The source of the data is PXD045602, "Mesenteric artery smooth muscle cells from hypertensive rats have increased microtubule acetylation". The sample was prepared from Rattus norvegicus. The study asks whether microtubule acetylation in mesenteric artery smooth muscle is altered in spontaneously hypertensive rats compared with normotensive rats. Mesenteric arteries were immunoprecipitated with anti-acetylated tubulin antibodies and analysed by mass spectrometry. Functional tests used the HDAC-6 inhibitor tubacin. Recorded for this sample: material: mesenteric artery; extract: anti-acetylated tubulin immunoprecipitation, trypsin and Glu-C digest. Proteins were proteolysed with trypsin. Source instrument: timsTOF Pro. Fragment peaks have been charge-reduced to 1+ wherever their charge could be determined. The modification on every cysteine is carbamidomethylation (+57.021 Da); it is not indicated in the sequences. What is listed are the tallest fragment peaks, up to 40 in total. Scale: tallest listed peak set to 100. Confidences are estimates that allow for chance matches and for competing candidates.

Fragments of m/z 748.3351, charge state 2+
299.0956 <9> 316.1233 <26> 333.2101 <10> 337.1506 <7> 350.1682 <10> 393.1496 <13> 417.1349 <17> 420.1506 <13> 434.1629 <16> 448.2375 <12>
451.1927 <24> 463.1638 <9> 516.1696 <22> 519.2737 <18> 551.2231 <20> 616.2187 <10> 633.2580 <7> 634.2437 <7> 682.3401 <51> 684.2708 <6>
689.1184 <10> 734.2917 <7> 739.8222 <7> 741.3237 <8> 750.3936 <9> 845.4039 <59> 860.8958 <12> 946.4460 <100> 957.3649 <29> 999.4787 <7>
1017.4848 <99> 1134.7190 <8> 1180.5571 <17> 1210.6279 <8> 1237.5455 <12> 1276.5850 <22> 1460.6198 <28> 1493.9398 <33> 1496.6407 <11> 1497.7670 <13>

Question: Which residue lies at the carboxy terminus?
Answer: Lysine (K)

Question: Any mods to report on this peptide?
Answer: Nope.

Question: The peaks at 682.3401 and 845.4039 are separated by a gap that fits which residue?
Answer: Between the peaks lies a gap of 163.0638, matching tyrosine (Y), for which the residue mass is 163.0633.

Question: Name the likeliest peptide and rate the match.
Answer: SNNYATYYADSVK
Confidence in the match: 99%

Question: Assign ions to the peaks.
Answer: 333.2101 is y3+ | 448.2375 is y4+ | 519.2737 is y5+ | 682.3401 is y6+ | 845.4039 is y7+ | 946.4460 is y8+ | 1017.4848 is y9+ | 1180.5571 is y10+ | 316.1233 is b3+ | 999.4787 is y9-H2O+ | 1276.5850 is y11-H2O+ | 299.0956 is b3-NH3+ | 633.2580 is b6-H2O+ | 634.2437 is b6-NH3+ | 739.8222 is precursor-NH3++